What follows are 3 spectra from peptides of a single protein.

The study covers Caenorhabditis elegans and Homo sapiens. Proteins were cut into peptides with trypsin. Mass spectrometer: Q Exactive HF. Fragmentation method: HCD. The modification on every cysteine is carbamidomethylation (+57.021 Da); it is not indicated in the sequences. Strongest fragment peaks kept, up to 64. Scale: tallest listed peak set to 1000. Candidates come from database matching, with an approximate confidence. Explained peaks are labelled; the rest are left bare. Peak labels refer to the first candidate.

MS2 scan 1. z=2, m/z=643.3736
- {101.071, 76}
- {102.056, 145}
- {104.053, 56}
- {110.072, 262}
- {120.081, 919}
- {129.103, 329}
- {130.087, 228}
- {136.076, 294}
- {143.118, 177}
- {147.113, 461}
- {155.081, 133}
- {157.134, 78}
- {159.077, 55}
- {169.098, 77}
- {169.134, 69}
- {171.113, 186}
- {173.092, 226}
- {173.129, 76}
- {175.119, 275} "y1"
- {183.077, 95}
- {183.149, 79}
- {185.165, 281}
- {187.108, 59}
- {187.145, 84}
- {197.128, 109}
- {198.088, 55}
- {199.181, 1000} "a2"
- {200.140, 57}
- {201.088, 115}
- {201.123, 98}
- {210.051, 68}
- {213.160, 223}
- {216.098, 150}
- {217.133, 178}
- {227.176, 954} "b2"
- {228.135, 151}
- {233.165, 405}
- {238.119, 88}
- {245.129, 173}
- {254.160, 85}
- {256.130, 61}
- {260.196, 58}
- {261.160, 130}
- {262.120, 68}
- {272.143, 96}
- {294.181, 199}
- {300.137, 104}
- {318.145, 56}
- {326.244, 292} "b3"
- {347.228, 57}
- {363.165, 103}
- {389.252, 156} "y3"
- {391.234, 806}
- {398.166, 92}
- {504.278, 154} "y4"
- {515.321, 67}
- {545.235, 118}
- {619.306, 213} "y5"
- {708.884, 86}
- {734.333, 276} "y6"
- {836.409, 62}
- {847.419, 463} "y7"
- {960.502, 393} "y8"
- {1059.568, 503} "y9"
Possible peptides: {"IIVILDDDTIR": "99%"}

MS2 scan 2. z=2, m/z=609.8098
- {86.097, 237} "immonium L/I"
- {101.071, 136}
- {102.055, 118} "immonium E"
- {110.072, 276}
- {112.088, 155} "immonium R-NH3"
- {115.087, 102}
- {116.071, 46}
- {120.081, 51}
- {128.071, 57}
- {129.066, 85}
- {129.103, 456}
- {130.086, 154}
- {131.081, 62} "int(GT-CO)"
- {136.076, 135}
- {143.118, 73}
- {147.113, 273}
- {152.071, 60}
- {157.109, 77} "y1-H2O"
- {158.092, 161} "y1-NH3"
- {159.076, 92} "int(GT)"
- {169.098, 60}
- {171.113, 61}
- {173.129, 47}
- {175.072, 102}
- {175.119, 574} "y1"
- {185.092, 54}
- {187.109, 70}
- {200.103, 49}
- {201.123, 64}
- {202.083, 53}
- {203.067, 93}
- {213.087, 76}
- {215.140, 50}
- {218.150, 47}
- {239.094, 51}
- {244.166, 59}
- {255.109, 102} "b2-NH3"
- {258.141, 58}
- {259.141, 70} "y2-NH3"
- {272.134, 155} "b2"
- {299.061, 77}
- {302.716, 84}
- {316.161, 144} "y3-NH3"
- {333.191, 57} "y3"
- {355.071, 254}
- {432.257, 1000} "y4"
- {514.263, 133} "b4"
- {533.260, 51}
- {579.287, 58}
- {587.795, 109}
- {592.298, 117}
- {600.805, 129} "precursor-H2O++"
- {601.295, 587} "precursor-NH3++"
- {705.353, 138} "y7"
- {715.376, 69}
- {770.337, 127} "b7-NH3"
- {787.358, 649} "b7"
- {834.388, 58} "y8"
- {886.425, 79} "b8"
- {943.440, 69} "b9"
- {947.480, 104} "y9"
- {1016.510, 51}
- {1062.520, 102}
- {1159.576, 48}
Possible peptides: {"RDIEGTDVGTR": "99%"}

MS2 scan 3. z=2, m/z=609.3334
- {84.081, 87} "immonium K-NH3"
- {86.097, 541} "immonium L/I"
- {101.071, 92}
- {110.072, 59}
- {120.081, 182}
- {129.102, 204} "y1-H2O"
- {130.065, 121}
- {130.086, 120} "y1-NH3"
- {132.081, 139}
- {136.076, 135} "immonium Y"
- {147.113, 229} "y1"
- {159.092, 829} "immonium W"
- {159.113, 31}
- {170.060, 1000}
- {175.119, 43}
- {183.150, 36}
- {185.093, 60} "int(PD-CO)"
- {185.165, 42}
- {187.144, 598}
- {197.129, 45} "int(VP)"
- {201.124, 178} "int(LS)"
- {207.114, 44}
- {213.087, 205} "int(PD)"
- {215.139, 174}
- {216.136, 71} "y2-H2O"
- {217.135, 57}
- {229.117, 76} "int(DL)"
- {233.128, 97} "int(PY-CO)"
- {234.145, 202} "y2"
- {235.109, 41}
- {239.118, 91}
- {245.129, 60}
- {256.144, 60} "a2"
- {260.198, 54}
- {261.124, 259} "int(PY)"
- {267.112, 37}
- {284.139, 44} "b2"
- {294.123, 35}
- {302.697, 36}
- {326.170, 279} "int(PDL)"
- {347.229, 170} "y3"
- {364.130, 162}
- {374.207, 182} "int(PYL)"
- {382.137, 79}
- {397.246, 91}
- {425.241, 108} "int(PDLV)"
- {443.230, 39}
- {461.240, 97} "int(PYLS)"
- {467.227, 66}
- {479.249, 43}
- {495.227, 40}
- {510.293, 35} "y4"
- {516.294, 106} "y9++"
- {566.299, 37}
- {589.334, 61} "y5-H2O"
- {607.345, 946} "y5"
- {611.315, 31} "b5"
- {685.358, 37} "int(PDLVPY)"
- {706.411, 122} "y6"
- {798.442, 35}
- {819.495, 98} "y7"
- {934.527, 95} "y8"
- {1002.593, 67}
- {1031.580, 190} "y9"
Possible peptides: {"WPDLVPYLSK": "99%"}

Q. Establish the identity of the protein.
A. Exportin-2 (xpo-2, Q965V4, Caenorhabditis elegans).

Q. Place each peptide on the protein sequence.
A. WPDLVPYLSK (121-130), RDIEGTDVGTR (366-376), IIVILDDDTIR (562-572).

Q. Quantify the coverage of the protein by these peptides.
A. 3% (32 of 938 residues).